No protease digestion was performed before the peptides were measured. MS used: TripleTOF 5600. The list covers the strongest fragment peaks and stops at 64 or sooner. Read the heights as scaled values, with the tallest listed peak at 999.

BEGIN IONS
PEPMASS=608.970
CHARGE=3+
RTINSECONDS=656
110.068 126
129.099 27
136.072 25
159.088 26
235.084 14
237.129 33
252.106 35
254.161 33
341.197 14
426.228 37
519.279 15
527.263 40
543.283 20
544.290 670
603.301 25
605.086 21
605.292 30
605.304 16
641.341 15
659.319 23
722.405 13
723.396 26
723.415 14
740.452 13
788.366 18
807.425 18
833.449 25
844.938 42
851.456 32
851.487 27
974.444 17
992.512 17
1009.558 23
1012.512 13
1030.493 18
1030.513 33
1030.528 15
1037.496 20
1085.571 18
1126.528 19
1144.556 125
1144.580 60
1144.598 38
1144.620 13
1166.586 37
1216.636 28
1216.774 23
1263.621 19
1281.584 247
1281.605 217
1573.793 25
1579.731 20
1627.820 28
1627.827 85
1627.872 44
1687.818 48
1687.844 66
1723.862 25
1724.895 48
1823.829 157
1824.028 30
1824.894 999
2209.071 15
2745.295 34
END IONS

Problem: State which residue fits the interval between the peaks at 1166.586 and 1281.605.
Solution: Difference 115.019, in line with aspartate (D) (residue mass 115.027).

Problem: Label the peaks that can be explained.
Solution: 544.290 = y5 | 659.319 = y6 +D | 788.366 = y7 +E | 974.444 = y8 +W | 1573.793 = y13 | 1687.818 = y14 +N | 252.106 = b2 +HN | 723.396 = b6 | 851.456 = b7 +Q | 426.228 = b7^2 | 519.279 = b8^2 +W | 1166.586 = b9 +E | 1281.605 = b10 +D | 527.263 = y5-17 | 235.084 = b2-17 | 833.449 = b7-18 | 1263.621 = b10-18 | 603.301 = parent-17^3 | 1824.894 = parent | 341.197 = int PRS

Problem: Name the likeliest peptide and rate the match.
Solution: HNTRITQWEDPRSQG (confident)